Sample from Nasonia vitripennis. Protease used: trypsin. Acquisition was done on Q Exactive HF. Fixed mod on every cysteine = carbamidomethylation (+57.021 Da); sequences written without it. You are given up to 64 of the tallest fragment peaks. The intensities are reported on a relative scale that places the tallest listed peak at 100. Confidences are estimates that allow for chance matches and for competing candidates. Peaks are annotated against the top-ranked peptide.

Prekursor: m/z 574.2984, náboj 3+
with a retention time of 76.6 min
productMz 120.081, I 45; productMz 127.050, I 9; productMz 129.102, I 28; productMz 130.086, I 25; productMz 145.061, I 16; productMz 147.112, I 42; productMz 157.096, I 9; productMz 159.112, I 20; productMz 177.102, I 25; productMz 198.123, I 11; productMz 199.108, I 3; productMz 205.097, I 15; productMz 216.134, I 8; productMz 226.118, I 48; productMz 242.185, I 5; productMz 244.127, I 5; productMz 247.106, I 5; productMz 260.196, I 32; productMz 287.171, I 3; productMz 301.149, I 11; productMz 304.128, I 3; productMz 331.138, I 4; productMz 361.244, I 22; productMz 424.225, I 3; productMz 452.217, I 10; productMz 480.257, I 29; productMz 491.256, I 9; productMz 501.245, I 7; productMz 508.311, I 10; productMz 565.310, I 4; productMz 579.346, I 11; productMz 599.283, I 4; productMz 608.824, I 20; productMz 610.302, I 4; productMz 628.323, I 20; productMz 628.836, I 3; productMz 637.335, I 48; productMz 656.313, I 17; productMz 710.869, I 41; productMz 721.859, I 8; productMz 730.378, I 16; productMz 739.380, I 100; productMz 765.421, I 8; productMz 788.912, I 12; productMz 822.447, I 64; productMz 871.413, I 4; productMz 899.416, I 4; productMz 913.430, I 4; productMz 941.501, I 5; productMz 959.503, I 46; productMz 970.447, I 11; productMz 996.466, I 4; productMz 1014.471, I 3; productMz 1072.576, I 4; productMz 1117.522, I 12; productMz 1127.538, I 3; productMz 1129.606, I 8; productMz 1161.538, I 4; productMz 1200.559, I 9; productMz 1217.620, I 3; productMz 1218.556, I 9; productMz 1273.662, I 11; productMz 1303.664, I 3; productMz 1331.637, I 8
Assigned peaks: 147.112 [y1]; 260.196 [y2]; 361.244 [y3]; 508.311 [y4]; 579.346 [y5]; 765.421 [y6]; 822.447 [y7]; 959.503 [y8]; 480.257 [y8++]; 1129.606 [y10]; 565.310 [y10++]; 608.824 [y11++]; 1273.662 [y12]; 637.335 [y12++]; 710.869 [y13++]; 739.380 [y14++]; 788.912 [y15++]; 145.061 [b2]; 244.127 [b3]; 301.149 [b4]; 129.102 [y1-H2O]; 130.086 [y1-NH3]; 242.185 [y2-H2O]; 941.501 [y8-H2O]; 628.323 [y12-H2O++]; 730.378 [y14-H2O++]; 127.050 [b2-H2O]; 226.118 [b3-H2O]; 216.134 [a3]; 157.096 [internal-VG]; 177.102 [internal-GF-CO]; 205.097 [internal-GF]; 120.081 [imm(F)]
Proposed sequence: GSVGFGSGLHGWAFTLK (high)
Molecular formula: C81H117N21O21
Bonds covered: 14 of 16
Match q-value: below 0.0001
Source protein: Tr-type G domain-containing protein (A0A7M7G7I0)
Residues: 213-229
Species: Nasonia vitripennis
Neutral mass: 1719.873 Da
Order taken from the database: G1-S2, G8-L9